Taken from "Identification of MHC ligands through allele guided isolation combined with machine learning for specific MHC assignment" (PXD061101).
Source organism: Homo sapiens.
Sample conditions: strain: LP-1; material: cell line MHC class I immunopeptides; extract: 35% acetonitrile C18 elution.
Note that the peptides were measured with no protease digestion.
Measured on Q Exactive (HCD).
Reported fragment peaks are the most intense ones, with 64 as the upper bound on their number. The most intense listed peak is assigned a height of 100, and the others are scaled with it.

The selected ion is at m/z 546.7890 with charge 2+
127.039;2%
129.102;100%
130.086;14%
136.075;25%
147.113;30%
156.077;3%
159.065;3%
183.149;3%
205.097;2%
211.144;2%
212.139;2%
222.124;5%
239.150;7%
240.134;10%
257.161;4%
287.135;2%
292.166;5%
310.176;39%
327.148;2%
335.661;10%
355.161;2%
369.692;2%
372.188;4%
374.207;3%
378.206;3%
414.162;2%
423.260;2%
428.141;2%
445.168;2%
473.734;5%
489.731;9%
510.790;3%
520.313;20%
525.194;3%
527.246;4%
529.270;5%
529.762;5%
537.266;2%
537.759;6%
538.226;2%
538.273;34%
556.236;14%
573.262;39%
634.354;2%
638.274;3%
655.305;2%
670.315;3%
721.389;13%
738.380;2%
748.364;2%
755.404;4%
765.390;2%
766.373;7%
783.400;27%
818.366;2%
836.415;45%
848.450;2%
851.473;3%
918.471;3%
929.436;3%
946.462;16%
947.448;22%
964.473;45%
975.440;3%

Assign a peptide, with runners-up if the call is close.
KQDSNPLYK - very strong, 99%

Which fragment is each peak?
129.102 [y(1)-H2O], 130.086 [y(1)-NH3], 136.075 [Y immonium], 147.113 [y(1)], 183.149 [int PL-CO], 211.144 [int PL], 239.150 [b(2)-H2O], 240.134 [b(2)-NH3], 257.161 [b(2)], 287.135 [b(5)^2+], 292.166 [y(2)-H2O], 310.176 [y(2)], 327.148 [b(6)-NH3^2+], 335.661 [b(6)^2+], 355.161 [b(3)-NH3], 372.188 [b(3)], 374.207 [int PLY], 414.162 [int DSNP], 423.260 [y(3)], 445.168 [int QDSN], 473.734 [b(8)^2+], 520.313 [y(4)], 538.273 [prec-NH3^2+], 556.236 [b(5)-NH3], 573.262 [b(5)], 634.354 [y(5)], 670.315 [b(6)], 721.389 [y(6)], 755.404 [a(7)], 765.390 [b(7)-H2O], 766.373 [b(7)-NH3], 783.400 [b(7)], 836.415 [y(7)], 918.471 [a(8)], 929.436 [b(8)-NH3], 946.462 [b(8)], 947.448 [y(8)-NH3], 964.473 [y(8)]

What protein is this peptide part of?
Integrin beta-7 (ITGB7, P26010), residues 771 to 779.

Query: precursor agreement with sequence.
Since the calculated m/z is 546.7878, the error works out to +2.1 ppm.

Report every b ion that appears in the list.
b2, b3, b5, b6, b7 and b8.

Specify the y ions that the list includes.
y1, y2, y3, y4, y5, y6, y7 and y8.